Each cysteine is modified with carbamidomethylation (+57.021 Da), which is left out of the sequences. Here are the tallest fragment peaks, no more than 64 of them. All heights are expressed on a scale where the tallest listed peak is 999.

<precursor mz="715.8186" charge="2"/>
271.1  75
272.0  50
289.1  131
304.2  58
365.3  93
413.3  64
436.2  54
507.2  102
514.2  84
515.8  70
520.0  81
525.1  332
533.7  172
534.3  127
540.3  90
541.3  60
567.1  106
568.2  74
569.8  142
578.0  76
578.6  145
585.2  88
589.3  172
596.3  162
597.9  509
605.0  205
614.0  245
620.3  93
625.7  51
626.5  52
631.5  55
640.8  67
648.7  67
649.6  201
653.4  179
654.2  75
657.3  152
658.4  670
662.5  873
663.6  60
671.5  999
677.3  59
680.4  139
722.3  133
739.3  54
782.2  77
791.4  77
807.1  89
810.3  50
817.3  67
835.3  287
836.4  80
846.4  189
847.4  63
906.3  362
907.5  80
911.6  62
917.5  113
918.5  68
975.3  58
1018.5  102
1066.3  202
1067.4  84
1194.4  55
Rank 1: DCHTAHIACKFA (confident)
Mods: only the fixed ones | Formula: C60H91N19O18S2 | Monoisotopic mass: 1429.6231 Da | Mass error: -0.3 ppm | Explained intensity: 53% | Backbone bonds with an ion: 10 of 11 | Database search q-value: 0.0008 | Measured neutral mass: 1429.623 Da | Order taken from the database: C2-H3
Peak assignments: 671.5 b11++ | 658.4 y11++ | 597.9 b10++ | 906.3 b8 | 525.1 y4 | 835.3 b7 | 1066.3 b9 | 846.4 y7 | 533.7 b9++ | 596.3 y5 | 722.3 b6 | 917.5 y8 | 567.1 b5-H2O | 1018.5 y9 | 507.2 y4-H2O | 365.3 y3 | 585.2 b5 | 1067.4 b9 isotope | 514.2 b4 | 836.4 b7 isotope | 918.5 y8 isotope | 817.3 b7-H2O | 413.3 b3 | 847.4 y7 isotope | 1194.4 b10

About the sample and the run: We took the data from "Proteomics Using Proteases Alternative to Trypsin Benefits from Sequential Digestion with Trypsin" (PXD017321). The material is from Schizosaccharomyces pombe OY26. Sample conditions: strain: oy26; material: whole cell lysate; extract: in-gel digest with AspN. The digest was prepared with Asp-N. Precursors were fragmented using CID; instrument: LTQ Orbitrap Elite. MS2 resolution: low (0.5 m/z tolerance).